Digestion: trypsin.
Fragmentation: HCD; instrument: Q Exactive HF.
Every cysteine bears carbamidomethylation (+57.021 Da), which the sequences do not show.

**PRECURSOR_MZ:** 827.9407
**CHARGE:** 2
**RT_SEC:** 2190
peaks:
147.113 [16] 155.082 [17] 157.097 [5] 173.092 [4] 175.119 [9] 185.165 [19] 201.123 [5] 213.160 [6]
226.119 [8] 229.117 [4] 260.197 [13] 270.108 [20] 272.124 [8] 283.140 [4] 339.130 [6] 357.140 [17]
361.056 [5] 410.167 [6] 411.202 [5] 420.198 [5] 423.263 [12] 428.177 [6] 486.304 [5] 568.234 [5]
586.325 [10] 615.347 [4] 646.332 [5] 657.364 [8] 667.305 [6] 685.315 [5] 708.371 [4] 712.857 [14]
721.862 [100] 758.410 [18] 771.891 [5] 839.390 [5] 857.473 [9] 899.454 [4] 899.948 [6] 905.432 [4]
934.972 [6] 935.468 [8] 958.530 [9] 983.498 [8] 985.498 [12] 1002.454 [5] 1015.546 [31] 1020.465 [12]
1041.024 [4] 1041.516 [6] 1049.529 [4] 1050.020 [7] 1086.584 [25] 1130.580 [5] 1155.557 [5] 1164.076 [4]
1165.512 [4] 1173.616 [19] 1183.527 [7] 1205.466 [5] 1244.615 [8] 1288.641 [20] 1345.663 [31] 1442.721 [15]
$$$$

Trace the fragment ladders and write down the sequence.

From precursor m/z 827.9407 and charge 2+, the neutral mass comes to 1653.867 Da.

The y series goes from the C-terminus, and its starting value is water plus a proton (19.018):
y1 147.113: +128.095 = K
y2 260.197: +113.084 = L/I
y3 423.263: +163.066 = Y
y4 586.325: +163.062 = Y
y5 657.364: +71.039 = A
y6 758.410: +101.046 = T
y7 857.473: +99.063 = V
y8 958.530: +101.057 = T
y9 1015.546: +57.016 = G
y10 1086.584: +71.038 = A
y11 1173.616: +87.032 = S
y12 1288.641: +115.025 = tentatively D
y13 1345.663: +57.022 = G
y14 1442.721: +97.058 = P
The whole peptide (MH+) lies 212.15 above the last y ion, matching perhaps L/I + V (order unknown)

Combined: [gap 212.15]PG[gap 115.025]SAGTVTAYYLK. These steps give only the mass of each gap. Any L could be I.

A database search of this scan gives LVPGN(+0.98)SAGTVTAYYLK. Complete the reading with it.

- LV: calculated 212.152, observed 212.15
- N(+0.98): calculated 115.027, observed 115.025
Its calculated mass is 1653.861 Da, and the precursor gives 1653.867.

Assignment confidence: confident, 99%
Peak identities: 147.11 = y1; 260.20 = y2; 423.26 = y3; 586.33 = y4; 657.36 = y5; 758.41 = y6; 857.47 = y7; 958.53 = y8; 1015.55 = y9; 1086.58 = y10; 1173.62 = y11; 1288.64 = y12; 1345.66 = y13; 1442.72 = y14; 721.86 = y14 2+; 213.16 = b2; 712.86 = y14-H2O 2+; 185.17 = a2; 155.08 = internal-PG; 173.09 = internal-TA; 201.12 = internal-TV; 270.11 = internal-PGN(+0.98); 357.14 = internal-PGN(+0.98)S; 428.18 = internal-PGN(+0.98)SA